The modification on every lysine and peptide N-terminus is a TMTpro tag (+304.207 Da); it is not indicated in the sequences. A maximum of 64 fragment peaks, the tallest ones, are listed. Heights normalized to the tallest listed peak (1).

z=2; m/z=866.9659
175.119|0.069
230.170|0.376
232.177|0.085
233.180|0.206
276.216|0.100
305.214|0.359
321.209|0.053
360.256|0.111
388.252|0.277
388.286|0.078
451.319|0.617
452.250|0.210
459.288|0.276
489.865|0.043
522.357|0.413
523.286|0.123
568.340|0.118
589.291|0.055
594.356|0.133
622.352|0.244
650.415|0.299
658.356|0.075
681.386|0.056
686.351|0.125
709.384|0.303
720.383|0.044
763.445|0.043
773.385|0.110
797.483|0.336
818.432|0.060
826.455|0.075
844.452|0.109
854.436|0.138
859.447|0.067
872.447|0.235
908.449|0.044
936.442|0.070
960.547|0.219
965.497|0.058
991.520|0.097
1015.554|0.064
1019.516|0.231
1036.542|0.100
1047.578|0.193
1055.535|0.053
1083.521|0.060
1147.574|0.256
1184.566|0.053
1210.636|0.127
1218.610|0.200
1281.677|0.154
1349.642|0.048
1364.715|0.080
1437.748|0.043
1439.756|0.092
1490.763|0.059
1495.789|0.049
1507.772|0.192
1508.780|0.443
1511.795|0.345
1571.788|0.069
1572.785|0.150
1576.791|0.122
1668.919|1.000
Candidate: M(+15.99)AYSYFQAK
How sure: firm, 99%
Other contenders: -
Mods: oxidation on M1; Calculated monoisotopic mass: 1731.9151 Da; Error: +1.2 ppm; Share of listed intensity explained: 49%; Backbone bonds with an ion: 8 of 8; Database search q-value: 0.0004; From protein: Na(+)/H(+) exchange regulatory cofactor NHE-RF3 (Pdzk1, Q9JIL4); Position in protein: 458-466; Protein's organism: Mus musculus; Measured neutral mass: 1731.917 Da; Residues whose order the peaks leave open: none
Fragment ions: 305.214 = cleaved tag; 451.319 = y1; 452.250 = b1; 459.288 = b2-CH4SO; 522.357 = y2; 523.286 = b2; 622.352 = b3-CH4SO; 650.415 = y3; 658.356 = a3; 686.351 = b3; 709.384 = b4-CH4SO; 773.385 = b4; 797.483 = y4; 872.447 = b5-CH4SO; 908.449 = a5; 936.442 = b5; 960.547 = y5; 1019.516 = b6-CH4SO; 1047.578 = y6; 1083.521 = b6; 1147.574 = b7-CH4SO; 1210.636 = y7; 1218.610 = b8-CH4SO; 1281.677 = y8

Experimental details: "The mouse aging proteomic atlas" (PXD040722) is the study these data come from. The sample comes from Mus musculus. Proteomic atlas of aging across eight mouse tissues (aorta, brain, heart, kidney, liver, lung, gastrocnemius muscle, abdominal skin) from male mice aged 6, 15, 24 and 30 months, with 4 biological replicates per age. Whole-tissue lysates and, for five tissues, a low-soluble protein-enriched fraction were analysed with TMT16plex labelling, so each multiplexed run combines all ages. The sample: strain: C57BL/6J; genotype: wild type; mixed in run: ages 6, 15, 24 and 30 months. The protease here was trypsin. Mass spectrometer used: Orbitrap Fusion Lumos.